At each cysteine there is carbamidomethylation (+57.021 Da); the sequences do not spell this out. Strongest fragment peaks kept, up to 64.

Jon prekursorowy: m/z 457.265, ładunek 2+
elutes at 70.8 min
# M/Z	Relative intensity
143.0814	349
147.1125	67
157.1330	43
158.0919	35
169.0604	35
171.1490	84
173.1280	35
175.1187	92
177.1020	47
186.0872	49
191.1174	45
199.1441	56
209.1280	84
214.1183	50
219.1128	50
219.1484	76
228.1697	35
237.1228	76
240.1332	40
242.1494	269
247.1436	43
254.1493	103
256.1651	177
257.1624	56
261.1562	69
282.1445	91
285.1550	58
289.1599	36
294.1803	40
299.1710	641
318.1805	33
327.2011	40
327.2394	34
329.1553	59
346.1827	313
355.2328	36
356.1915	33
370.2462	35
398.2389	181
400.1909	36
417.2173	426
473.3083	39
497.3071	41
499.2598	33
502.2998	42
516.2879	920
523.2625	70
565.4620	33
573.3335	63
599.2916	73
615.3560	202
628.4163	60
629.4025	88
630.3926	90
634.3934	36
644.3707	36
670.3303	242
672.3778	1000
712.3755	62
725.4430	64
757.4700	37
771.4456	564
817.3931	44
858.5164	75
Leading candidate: [Carbamyl]-VVGVVAGGGR
Certainty: 0.99
Modifications: carbamylation on the N-terminus; Chemical formula: C38H68N14O12; Matched intensity: 71%; Cleavages seen: 8 of 9; Residues the ladder does not order: none
Annotated peaks: 143.0814 is b1, 158.0919 is y1-NH3, 171.1490 is int. VV-CO, 175.1187 is y1, 186.0872 is int. AGG, 199.1441 is int. VV, 242.1494 is b2, 256.1651 is int. VGV, 285.1550 is int. VAGG, 289.1599 is y3, 299.1710 is b3, 327.2011 is int. GVVA, 329.1553 is y4-NH3, 346.1827 is y4, 355.2328 is int. VGVV, 370.2462 is a4, 398.2389 is b4, 400.1909 is y5-NH3, 417.2173 is y5, 497.3071 is b5, 499.2598 is y6-NH3, 516.2879 is y6, 615.3560 is y7, 672.3778 is y8, 771.4456 is y9

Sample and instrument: Species sampled: Homo sapiens. The sample: strain: NB4; material: cells; medium: RPMI-1640; method: label-free nanoLC-MS/MS, Q Exactive, Top10 HCD. Dissociation method: HCD.